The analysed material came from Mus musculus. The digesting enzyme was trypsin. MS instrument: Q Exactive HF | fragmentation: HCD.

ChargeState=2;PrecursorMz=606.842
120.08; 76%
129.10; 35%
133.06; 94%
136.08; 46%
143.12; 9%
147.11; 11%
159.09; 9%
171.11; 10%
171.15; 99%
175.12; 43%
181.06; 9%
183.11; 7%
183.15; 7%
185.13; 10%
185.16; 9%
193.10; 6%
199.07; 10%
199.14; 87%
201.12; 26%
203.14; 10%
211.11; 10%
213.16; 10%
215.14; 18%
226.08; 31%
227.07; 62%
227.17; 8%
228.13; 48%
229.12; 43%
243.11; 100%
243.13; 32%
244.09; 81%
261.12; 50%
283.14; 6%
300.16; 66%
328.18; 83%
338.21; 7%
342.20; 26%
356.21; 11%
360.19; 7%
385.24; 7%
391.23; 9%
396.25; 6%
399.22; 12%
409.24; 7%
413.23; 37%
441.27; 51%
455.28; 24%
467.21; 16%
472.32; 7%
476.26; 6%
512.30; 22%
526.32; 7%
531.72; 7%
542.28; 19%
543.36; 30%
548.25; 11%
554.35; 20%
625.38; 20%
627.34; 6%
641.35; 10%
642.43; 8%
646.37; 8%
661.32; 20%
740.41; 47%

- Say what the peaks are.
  {"133.06": "y_1", "171.15": "a_2", "199.14": "b_2", "243.11": "y_2-H2O", "244.09": "y_2-NH3", "261.12": "y_2", "300.16": "int. LAD", "328.18": "b_3", "338.21": "int. ELL-H2O", "342.20": "int. VEL", "356.21": "int. ELL", "360.19": "y_3", "399.22": "int. ADIV", "441.27": "b_4", "455.28": "int. VELL", "554.35": "b_5", "625.38": "b_6", "740.41": "b_7"}

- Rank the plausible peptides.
  VVELLADIVQN
Estimated probability: 99%

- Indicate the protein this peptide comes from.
  Cytochrome b-c1 complex subunit 1, mitochondrial (Uqcrc1, Q9CZ13), residues 143 to 153.

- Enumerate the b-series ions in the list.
  b2, b3, b4, b5, b6 and b7.

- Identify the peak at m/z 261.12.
  Ion: y_2. m/z: 261.12. Corresponds to the last 2 residues (QN), charge 1+.

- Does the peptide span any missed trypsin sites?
  Missed cleavages: none.